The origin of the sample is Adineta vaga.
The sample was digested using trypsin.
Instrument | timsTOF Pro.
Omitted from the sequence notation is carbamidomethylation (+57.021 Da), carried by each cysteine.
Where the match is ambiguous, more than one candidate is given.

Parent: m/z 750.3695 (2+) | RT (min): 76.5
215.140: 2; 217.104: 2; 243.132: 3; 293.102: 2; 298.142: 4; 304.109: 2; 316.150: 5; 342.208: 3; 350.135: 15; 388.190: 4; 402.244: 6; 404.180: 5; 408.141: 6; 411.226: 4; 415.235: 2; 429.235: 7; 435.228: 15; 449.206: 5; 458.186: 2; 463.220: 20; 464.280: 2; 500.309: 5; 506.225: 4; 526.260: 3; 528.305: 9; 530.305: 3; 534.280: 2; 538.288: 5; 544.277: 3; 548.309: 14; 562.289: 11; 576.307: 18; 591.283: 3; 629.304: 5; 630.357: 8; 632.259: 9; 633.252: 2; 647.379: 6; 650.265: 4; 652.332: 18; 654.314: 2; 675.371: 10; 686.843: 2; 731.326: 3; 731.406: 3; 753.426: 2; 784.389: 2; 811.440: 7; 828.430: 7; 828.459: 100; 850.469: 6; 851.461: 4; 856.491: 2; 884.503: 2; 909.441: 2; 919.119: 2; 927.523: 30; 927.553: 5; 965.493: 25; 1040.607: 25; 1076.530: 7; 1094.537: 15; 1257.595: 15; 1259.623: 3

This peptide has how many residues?
Peptide length = 12 residues.

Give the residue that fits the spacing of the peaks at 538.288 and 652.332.
With a residue mass of 114.043, asparagine (N) matches the gap of 114.044.

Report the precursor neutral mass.
From (m/z − 1.00728) × 2 we get 1498.724 Da.

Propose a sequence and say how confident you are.
ELYEDVVNYLDK (0.99)

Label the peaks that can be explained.
215.14  a2
243.13  b2
388.19  b3-H2O
408.14  int(YED)
506.23  int(NYLD)
538.29  y4
629.30  y10 2+
632.26  b5-H2O
650.27  b5
652.33  y5
731.33  b6-H2O
850.47  y7
965.49  y8
1076.53  y9-H2O
1094.54  y9
1257.60  y10

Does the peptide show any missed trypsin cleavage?
None were missed.

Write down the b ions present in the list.
b2 and b5.

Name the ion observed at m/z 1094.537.
The ion at m/z 1094.537 is y9, corresponding to the last 9 residues (EDVVNYLDK), charge 1+.

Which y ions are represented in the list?
y4, y5, y7, y8, y9 and y10.